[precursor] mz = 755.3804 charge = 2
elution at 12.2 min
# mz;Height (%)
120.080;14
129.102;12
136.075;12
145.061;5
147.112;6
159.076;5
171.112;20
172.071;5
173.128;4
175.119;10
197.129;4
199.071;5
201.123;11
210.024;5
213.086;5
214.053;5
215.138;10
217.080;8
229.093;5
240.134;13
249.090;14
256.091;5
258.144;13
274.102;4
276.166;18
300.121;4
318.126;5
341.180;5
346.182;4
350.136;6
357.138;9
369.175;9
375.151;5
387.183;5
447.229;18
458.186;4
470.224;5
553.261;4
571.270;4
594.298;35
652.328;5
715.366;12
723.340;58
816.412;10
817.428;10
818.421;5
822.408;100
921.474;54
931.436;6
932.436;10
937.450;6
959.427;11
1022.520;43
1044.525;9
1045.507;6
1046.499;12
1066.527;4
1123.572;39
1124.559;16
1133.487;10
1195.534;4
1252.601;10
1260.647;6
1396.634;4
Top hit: none found

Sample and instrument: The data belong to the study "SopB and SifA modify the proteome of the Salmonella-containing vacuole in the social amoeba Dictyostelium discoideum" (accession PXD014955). Species listed for the study: Dictyostelium discoideum and Salmonella enterica subsp. enterica serovar Typhimurium str. 14028S. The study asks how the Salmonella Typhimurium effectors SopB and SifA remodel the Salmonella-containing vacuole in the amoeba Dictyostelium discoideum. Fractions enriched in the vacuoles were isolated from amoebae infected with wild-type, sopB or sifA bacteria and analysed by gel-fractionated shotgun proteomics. Sample details: fraction: gel slice 5. Enzymatic digestion was performed using trypsin. The measurements used Q Exactive as the mass spectrometer and HCD for fragmentation.